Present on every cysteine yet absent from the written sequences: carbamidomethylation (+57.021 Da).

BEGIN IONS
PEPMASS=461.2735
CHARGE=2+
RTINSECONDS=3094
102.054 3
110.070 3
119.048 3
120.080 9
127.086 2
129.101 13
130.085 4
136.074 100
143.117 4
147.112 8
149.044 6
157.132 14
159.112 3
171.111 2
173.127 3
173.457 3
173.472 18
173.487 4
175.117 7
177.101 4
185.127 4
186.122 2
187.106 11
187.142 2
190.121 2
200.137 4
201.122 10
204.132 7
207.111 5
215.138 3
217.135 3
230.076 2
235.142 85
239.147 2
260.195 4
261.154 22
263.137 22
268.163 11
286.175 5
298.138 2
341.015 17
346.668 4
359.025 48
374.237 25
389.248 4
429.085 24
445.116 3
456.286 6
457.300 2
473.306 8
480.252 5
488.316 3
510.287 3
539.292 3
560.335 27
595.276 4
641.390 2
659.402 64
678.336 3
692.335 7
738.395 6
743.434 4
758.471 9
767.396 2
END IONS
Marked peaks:
* 136.07 = imm(Y)
* 235.14 = a2
* 659.40 = y7
* 560.34 = y6
* 374.24 = y4
* 261.15 = y3
* 263.14 = b2
* 129.10 = y1-H2O
* 187.11 = y2-NH3
* 268.16 = int(VVS-H2O)
* 758.47 = y8
* 473.31 = y5
* 147.11 = y1
* 204.13 = y2
* 286.18 = int(VVS)
* 143.12 = int(LG-CO)
* 130.09 = y1-NH3
* 641.39 = y7-H2O
* 186.12 = y2-H2O
* 171.11 = int(LG)
Assignment: YVVSVLGGK (very high, 99%)
Mass error: -0.7 ppm
Intensity explained: 62%
Backbone bonds with an ion: 8 of 8
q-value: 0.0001
Neutral mass: 920.532 Da

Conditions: The biological material was derived from Labeo rohita. Recorded for this sample: material: intestine tissue; treatment: vehicle (PBS injection); time: 48 hours post infection. Digestion was done with trypsin. Instrument = Orbitrap Fusion; fragmentation = HCD.